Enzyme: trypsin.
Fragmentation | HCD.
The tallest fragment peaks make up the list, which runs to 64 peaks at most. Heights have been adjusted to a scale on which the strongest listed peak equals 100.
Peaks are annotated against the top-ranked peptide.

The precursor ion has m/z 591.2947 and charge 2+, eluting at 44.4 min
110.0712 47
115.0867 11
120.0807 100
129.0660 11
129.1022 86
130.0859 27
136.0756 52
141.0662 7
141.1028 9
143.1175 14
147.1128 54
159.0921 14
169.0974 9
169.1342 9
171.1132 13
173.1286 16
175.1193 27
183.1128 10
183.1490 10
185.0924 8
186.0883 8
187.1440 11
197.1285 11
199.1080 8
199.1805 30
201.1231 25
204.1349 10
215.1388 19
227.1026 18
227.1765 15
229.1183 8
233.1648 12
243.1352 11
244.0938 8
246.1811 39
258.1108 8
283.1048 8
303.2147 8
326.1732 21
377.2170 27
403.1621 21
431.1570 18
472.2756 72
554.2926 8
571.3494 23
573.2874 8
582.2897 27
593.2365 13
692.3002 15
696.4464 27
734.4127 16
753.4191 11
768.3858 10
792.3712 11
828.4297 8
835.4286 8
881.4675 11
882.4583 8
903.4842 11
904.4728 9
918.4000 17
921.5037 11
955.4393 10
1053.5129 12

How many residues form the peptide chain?
Number of residues: 10.

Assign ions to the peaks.
147.11 y1 +K, 246.18 y2 +V, 472.28 y4 +PE, 571.35 y5 +V, 734.41 y6 +Y, 881.47 y7 +F, 1053.51 y9 +GD, 186.09 b2 +QG, 129.10 y1-H2O, 130.09 y1-NH3, 283.10 b3-H2O, 431.16 b4-NH3, 593.24 b5-H2O, 692.30 b6-H2O, 918.40 b8-H2O, 582.29 precursor-H2O++, 169.13 int(VP-CO), 197.13 int(VP), 199.11 int(PE-CO), 201.12 int(EV-CO), 227.10 int(PE), 229.12 int(EV), 326.17 int(VPE), 120.08 imm. F, 136.08 imm. Y

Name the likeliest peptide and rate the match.
QGDFYVPEVK
Assignment confidence: near certain
Other contenders: -

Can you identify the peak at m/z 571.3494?
The identity of the m/z 571.3494 peak is y5: the last 5 residues (VPEVK), charge 1+.

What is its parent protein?
Testis-expressed protein 264 homolog (Tex264, E9Q137, Mus musculus), residues 187 to 196.

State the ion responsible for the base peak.
m/z 120.0807 represents imm. F, namely the immonium ion of phenylalanine.

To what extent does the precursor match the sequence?
The calculated m/z equals 591.2955; accordingly, the error equals -1.3 ppm.